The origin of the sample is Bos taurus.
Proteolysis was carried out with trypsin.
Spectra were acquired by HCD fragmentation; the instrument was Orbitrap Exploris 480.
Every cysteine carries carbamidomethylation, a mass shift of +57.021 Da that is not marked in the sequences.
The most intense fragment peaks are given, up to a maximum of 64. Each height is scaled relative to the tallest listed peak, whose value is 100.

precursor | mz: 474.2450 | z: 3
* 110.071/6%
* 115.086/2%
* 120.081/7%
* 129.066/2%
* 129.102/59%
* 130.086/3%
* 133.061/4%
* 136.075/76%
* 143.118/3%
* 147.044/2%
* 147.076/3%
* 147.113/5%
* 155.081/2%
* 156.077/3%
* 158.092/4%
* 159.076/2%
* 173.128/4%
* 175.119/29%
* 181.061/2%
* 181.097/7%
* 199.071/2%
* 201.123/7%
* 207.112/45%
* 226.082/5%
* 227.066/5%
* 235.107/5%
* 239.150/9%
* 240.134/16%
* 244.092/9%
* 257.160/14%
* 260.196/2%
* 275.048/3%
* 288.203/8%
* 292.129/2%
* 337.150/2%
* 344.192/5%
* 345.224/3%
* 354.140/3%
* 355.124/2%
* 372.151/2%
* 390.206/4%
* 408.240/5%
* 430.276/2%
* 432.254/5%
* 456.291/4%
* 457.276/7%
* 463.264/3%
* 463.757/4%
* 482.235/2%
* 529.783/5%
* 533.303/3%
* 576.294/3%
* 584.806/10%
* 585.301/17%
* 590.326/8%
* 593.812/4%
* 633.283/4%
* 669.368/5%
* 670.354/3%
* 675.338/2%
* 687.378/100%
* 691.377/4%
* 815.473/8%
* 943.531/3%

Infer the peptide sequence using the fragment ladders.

Converting the precursor at m/z 474.2450 (3+) to neutral mass gives 1419.713 Da.

y ions, from the C-terminus, starting at water plus a proton (19.018):
y1 175.119: +156.101 = R
y2 288.203: +113.084 = L/I
y3 345.224: +57.021 = G
y4 432.254: +87.030 = S
y5 533.303: +101.049 = T
y6 590.326: +57.023 = G
y7 687.378: +97.052 = P
y8 815.473: +128.095 = K
y9 943.531: +128.058 = Q
Between the last y ion and the whole peptide (MH+): 477.19 = a stretch that the mass alone does not identify

What the steps support is {477.19}QKPGTSGLR; they leave the rest open. Read L as L or I.

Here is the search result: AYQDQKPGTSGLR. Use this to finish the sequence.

477.19 Da is AYQD, whose residues add up to 477.186.
The peptide's calculated mass is 1419.711 Da.

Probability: 99%
Peak assignments:
m/z 136.08: imm(Y)
m/z 155.08: int(PG)
m/z 158.09: y1-NH3
m/z 159.08: int(GT)
m/z 175.12: y1
m/z 207.11: a2
m/z 235.11: b2
m/z 244.09: int(QD)
m/z 257.16: int(QK)
m/z 288.20: y2
m/z 292.13: int(YQ)
m/z 344.19: y7++
m/z 345.22: y3
m/z 372.15: int(QDQ)
m/z 408.24: y8++
m/z 432.25: y4
m/z 463.26: y9-H2O++
m/z 463.76: y9-NH3++
m/z 529.78: y10++
m/z 533.30: y5
m/z 584.81: y11-H2O++
m/z 585.30: y11-NH3++
m/z 590.33: y6
m/z 593.81: y11++
m/z 669.37: y7-H2O
m/z 670.35: y7-NH3
m/z 675.34: y12++
m/z 687.38: y7
m/z 815.47: y8
m/z 943.53: y9